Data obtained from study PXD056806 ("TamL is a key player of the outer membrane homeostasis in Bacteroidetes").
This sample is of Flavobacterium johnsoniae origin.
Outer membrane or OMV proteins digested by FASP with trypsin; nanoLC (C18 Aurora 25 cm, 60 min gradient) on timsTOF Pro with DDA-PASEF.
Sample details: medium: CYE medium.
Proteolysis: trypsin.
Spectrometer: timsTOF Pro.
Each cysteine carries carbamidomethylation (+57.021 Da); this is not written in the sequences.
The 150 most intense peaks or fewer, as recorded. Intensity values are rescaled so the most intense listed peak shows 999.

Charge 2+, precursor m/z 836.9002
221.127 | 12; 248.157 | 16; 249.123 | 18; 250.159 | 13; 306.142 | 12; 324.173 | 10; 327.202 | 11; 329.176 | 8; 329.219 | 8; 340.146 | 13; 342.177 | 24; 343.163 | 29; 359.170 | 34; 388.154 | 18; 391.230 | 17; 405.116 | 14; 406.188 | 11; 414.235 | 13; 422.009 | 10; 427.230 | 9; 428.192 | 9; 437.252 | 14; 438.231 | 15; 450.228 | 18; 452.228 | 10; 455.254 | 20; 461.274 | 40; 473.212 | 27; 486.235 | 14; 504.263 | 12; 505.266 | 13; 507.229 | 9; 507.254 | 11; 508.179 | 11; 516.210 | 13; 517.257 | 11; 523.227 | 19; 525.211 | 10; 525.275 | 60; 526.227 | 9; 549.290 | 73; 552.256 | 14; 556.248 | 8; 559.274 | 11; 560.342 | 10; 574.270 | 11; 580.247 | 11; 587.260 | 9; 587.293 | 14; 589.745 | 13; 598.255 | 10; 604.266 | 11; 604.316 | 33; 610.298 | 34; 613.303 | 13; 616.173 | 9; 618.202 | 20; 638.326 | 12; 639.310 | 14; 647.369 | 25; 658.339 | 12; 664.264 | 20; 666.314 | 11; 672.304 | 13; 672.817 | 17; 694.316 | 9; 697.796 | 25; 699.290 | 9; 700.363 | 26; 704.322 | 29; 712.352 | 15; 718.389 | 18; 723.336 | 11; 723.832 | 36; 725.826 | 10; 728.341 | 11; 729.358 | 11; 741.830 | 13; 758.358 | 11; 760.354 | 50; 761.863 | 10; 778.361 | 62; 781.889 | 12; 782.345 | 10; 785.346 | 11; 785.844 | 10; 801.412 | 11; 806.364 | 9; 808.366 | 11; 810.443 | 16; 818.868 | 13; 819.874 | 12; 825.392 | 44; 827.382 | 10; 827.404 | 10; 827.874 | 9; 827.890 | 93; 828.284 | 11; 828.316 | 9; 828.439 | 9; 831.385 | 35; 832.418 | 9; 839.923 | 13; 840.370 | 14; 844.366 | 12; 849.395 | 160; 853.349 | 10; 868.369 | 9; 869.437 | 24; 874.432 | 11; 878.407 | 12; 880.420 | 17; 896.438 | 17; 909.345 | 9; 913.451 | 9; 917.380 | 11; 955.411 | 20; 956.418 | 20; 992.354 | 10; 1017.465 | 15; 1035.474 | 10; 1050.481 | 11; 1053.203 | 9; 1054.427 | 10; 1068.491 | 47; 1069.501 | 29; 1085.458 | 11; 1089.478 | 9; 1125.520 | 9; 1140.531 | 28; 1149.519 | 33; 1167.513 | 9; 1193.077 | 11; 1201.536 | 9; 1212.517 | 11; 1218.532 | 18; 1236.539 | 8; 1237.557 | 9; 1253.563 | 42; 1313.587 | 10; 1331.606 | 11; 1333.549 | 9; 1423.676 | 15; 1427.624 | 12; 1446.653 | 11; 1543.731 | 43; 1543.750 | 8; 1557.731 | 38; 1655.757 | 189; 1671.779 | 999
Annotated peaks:
mz,ion
248.157,y2 +TK
450.228,y4 +SD
549.290,y5 +V
778.361,y8 +GGD
849.395,y9 +A
1035.474,y10 +W
1149.519,y11 +N
1218.532,y12 +S(-18.01)
1331.606,y13 +L
666.314,y13 2+
723.336,y14 2+ +N
342.177,b4
455.254,b5 +L
638.326,b7 +S(-18.01)N
704.322,y7-NH3
760.354,y8-H2O
831.385,y9-H2O
1017.465,y10-H2O
1313.587,y13-H2O
437.252,b5-H2O
438.231,b5-NH3
507.254,b6-NH3
878.407,b9-NH3
827.890,prec-H2O 2+
Assignment: GGLNLS(-18.01)NWAGGDVSDTK (0.85)
PTMs: dehydration on S6 | Chemical formula: C71H109N21O26 | Monoisotopic mass: 1671.7853 Da | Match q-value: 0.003 | Species: Flavobacterium johnsoniae | Observed mass: 1671.786 Da | Order not shown by the fragments: G1-L3, G10-D12, S14-D15, T16-K17